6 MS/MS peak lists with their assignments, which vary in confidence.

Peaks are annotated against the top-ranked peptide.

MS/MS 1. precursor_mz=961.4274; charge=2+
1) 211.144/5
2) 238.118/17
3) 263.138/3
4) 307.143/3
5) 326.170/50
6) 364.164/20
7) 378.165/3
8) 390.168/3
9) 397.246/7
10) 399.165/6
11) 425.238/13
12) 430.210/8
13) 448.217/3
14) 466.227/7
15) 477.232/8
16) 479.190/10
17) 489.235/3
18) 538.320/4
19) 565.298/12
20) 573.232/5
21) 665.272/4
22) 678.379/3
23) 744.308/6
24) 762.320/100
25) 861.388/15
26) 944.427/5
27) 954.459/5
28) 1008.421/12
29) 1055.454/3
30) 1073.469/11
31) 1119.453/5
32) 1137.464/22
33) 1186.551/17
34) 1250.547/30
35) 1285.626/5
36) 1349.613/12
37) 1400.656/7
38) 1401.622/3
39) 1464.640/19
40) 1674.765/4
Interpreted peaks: 307.143 [y2 +C(cam)K] | 364.164 [y3 +G] | 479.190 [y4 +D] | 665.272 [y5 +W] | 762.320 [y6 +P] | 861.388 [y7 +V] | 1008.421 [y8 +M(ox)] | 1137.464 [y9 +E] | 1250.547 [y10 +L] | 1349.613 [y11 +V] | 1464.640 [y12 +D] | 573.232 [b5] | 744.308 [y6-H2O] | 944.427 [y8-CH4SO] | 1073.469 [y9-CH4SO] | 1119.453 [y9-H2O] | 1186.551 [y10-CH4SO] | 1285.626 [y11-CH4SO] | 390.168 [internal LEM(ox)] | 399.165 [internal PWD] | 489.235 [internal VLEM(ox)]
Suggested sequence: AC(cam)P(ox)LDVLEM(ox)VPWDGC(cam)K
Reliability: more likely than not, 65%
Other possibilities: something unlisted [less likely, 35%]
Precursor neutral mass: 1920.840 Da

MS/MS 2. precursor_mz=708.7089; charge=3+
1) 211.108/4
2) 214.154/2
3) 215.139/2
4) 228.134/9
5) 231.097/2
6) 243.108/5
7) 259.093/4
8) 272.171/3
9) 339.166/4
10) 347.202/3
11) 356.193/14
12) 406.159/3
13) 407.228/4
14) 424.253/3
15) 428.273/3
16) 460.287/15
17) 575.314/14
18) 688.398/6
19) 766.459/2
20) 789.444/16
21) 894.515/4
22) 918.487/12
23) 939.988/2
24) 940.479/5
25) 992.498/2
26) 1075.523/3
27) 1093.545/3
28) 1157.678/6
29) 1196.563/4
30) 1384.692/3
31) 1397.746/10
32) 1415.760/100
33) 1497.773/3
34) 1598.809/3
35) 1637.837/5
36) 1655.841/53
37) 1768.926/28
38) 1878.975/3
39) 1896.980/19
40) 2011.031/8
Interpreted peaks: 347.202 [y3 +ATR] | 460.287 [y4 +L] | 575.314 [y5 +D] | 688.398 [y6 +I] | 789.444 [y7 +T] | 918.487 [y8 +E] | 1384.692 [y12] | 1497.773 [y13 +L] | 1598.809 [y14 +T] | 1655.841 [y15 +G] | 1768.926 [y16 +I] | 1896.980 [y17 +Q] | 2011.031 [y18 +N] | 228.134 [b2 +LN] | 356.193 [b3 +Q] | 992.498 [b9] | 1093.545 [b10 +T] | 1637.837 [y15-H2O] | 1878.975 [y17-H2O] | 939.988 [y17-H2O++] | 940.479 [y17-NH3++] | 211.108 [b2-NH3] | 339.166 [b3-NH3] | 215.139 [internal TL] | 231.097 [internal ET] | 243.108 [internal NQ]
Suggested sequence: LNQIGTLTETLETIDLATR plus a sodium ion in place of a proton (+21.982 Da), site not determined
Reliability: highly likely, 90%
Other possibilities: none
Precursor neutral mass: 2123.105 Da

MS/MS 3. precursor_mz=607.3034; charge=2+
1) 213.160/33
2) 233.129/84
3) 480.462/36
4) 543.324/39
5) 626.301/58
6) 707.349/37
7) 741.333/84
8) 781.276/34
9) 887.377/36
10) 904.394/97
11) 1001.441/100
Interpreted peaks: 626.301 [y4] | 741.333 [y5 +D] | 904.394 [y6 +Y] | 1001.441 [y7 +P] | 213.160 [b2 +LV] | 887.377 [y6-NH3]
Suggested sequence: LVPYDNW(kyn)FR
Reliability: highly likely, 85%
Other possibilities: something unlisted [less likely, 15%]
Error: -0.4 ppm
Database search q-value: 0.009
Precursor neutral mass: 1212.592 Da

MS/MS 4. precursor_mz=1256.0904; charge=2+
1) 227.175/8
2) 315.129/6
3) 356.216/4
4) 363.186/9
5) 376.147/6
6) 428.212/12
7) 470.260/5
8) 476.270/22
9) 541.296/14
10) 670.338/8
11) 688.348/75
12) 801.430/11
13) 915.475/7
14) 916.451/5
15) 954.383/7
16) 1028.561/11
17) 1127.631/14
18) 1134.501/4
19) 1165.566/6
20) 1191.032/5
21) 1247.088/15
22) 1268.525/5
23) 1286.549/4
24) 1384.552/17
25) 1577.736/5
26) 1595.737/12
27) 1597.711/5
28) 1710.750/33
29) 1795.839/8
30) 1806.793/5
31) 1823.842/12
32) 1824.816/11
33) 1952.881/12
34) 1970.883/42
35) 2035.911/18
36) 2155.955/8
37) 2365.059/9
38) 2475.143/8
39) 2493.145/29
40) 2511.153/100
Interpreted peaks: 363.186 [y3 +SEK] | 476.270 [y4 +L] | 688.348 [y6 +PD] | 801.430 [y7 +I] | 915.475 [y8 +N] | 1028.561 [y9 +L] | 1127.631 [y10 +V] | 1595.737 [y14] | 1970.883 [y17 +PYD] | 2155.955 [y19 +NA] | 227.175 [b2 +II] | 356.216 [b3 +E] | 470.260 [b4 +N] | 541.296 [b5 +A] | 1384.552 [b12] | 1710.750 [b15 +VLN] | 1823.842 [b16 +I] | 2035.911 [b18 +PD] | 2365.059 [b21 +LSE] | 670.338 [y6-H2O] | 1577.736 [y14-H2O] | 1952.881 [y17-H2O] | 1134.501 [y20-NH3++] | 1191.032 [y21-NH3++] | 1806.793 [b16-NH3] | 1795.839 [a16] | 1247.088 [precursor-H2O++] | 315.129 [internal ENA] | 376.147 [internal PYD] | 428.212 [internal IENA]
Suggested sequence: IIENAPYDSVEDVLNIPDLSEK and a calcium ion in place of two protons (+37.947 Da), position not fixed by the fragments
Reliability: highly likely, 90%
Other possibilities: none
Precursor neutral mass: 2510.166 Da

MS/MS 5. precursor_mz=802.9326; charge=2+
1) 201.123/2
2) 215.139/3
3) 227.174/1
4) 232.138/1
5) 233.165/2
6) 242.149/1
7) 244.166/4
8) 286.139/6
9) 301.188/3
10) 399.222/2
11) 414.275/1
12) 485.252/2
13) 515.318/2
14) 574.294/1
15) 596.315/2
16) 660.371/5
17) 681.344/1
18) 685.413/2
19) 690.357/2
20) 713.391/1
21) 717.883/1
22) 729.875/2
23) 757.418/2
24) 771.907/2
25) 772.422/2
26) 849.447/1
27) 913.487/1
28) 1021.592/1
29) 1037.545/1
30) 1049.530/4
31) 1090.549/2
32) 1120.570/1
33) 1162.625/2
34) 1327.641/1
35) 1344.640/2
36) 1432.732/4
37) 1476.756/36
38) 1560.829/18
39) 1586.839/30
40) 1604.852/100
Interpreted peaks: 244.166 [y2 +PK] | 301.188 [y3 +G] | 414.275 [y4 +L] | 515.318 [y5 +T] | 685.413 [y7 +AV] | 660.371 [y13++] | 717.883 [y14++ +D] | 286.139 [b3 +GID] | 399.222 [b4 +I] | 1090.549 [b11] | 1604.852 [precursor]
Suggested sequence: GIDILAEAVAVTLGPK with a calcium ion in place of two protons (+37.947 Da); the site is not settled
Reliability: about even, 40%
Other possibilities: something unlisted [about even, 60%]
Precursor neutral mass: 1603.851 Da

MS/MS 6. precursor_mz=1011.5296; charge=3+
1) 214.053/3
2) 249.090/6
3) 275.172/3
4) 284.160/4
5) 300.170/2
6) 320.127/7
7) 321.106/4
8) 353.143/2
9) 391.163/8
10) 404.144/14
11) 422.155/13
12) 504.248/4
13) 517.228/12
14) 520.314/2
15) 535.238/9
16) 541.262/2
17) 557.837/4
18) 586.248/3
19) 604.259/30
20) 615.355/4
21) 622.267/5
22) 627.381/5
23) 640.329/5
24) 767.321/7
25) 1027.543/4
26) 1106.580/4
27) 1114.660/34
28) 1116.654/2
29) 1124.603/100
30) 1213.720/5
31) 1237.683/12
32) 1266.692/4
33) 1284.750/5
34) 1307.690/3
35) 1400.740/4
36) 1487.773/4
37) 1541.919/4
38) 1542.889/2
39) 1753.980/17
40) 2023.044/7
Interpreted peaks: 520.314 [y4] | 1114.660 [y9] | 557.837 [y9++] | 1213.720 [y10 +V] | 1284.750 [y11 +A] | 1541.919 [y14 +GTV] | 1753.980 [y16 +PN(deam)] | 249.090 [b2 +TM(ox)] | 320.127 [b3 +A] | 391.163 [b4 +A] | 504.248 [b5 +I] | 541.262 [internal PN(deam)GTVA]
Suggested sequence: TM(ox)AAILENYQQPN(deam)GTVAVPEVLRPYLK
Reliability: more likely than not, 70%
Other possibilities: something unlisted [less likely, 30%]
Precursor neutral mass: 3031.567 Da

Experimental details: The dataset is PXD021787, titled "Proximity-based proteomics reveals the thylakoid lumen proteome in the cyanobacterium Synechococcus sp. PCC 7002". Organisms in this study: Synechococcus sp. and Picosynechococcus sp. PCC 7002. APEX2 proximity labelling was used to map the thylakoid lumen proteome of the cyanobacterium Synechococcus sp. PCC 7002. Biotinylated proteins from cells expressing lumen-targeted PsbU-APEX2 were compared with those from cells expressing cytoplasmic GFP-APEX2 (two independent samples each) by label-free proteomics. Protease for the digest: trypsin. Measurements were performed with Q Exactive HF-X as the instrument. The software merged each recognised isotope cluster into one peak at charge 1.